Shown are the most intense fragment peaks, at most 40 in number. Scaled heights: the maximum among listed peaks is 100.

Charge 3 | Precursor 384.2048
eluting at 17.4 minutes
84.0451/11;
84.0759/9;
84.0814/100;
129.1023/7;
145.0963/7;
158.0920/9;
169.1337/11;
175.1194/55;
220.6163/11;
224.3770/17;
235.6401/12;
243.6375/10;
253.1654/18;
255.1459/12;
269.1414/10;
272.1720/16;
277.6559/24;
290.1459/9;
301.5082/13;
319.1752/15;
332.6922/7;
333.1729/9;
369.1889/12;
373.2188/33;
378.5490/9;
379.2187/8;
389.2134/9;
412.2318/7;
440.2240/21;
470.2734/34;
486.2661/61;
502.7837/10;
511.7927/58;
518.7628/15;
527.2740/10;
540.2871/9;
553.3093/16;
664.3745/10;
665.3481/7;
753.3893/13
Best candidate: PDRAPQPVDR
Probability correct: 0.99
PTMs: none; Elemental formula: C48H79N17O16; Backbone bonds with an ion: 8 of 9; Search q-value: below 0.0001; Source protein: Acyl-CoA dehydrogenase family protein (OGH68_05850, A0ABY6I230); Position in protein: 2-11; Precursor neutral mass: 1149.593 Da
Fragment matches:
- y1, 175.12
- y2, 290.15
- y3, 389.21
- y4, 486.27
- y4²⁺, 243.64
- y9²⁺, 527.27
- b3, 369.19
- b4, 440.22
- b4²⁺, 220.62
- b5²⁺, 269.14
- b6²⁺, 333.17
- y1-NH3, 158.09
- y9-NH3²⁺, 518.76
- a4, 412.23
- imm. Q-NH3, 84.05

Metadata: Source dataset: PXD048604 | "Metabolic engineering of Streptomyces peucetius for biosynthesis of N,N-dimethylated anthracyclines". In terms of species, the sample is from Streptomyces peucetius subsp. caesius. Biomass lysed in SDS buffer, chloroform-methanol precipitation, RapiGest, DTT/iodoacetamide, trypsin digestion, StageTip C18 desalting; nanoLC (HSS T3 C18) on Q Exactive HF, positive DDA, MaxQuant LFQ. Protease for the digest: trypsin. Spectra were acquired by HCD fragmentation; the instrument was Q Exactive HF.